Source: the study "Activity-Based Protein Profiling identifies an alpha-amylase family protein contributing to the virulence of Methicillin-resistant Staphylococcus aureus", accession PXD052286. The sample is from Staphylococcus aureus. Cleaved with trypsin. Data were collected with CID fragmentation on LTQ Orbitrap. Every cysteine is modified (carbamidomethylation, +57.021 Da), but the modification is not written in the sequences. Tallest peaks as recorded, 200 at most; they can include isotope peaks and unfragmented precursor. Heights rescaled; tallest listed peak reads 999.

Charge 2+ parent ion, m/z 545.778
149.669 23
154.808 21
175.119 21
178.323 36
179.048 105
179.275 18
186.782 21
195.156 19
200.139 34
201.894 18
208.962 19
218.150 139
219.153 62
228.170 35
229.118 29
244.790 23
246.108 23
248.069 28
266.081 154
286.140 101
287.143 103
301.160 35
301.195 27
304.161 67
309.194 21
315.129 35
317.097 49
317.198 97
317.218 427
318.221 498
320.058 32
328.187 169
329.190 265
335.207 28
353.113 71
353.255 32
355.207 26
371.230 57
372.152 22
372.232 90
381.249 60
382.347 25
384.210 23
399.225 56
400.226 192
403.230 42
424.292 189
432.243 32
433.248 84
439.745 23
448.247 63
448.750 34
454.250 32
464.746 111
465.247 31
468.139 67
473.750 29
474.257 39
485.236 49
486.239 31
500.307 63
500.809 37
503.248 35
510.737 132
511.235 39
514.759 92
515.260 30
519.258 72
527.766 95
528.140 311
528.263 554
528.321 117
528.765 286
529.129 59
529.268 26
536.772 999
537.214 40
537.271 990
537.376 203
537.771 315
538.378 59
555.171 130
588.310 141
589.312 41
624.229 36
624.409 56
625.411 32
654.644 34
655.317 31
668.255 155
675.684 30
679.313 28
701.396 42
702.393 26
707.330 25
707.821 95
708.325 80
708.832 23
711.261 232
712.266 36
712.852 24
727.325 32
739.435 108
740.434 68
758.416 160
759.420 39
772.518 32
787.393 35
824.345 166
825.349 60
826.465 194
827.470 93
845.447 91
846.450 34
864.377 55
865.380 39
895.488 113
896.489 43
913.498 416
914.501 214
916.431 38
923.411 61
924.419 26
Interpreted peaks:
y1+	175.119
b3+	246.108
y2+	304.161
b4-H2O+	315.129
b5-H2O+	372.152
y3+	403.230
y9-H2O++	464.746
y9-H2O++ isotope	465.247
y9++	473.750
b6-H2O+	485.236
b6-H2O+ isotope	486.239
b6+	503.248
precursor-H2O++	536.772
precursor-H2O++ isotope	537.271
precursor-H2O++ 2nd isotope	537.771
y5+	588.310
y5+ isotope	589.312
y6+	701.396
y7+	758.416
y7+ isotope	759.420
b9+	787.393
y8+	845.447
y8+ isotope	846.450
b10+	916.431
Suggested sequence: SGTSGLNAVER
Assignment confidence: 95%
Calculated mass: 1089.5415 Da
Cleavages seen: 8 of 10
Protein match: Putative universal stress protein SAV1710 (SAV1710, Q99TF3)
Position in protein: 111-121
Taxon: Staphylococcus aureus
Precursor neutral mass: 1089.541 Da
Peptide ends: one end was not made by the enzyme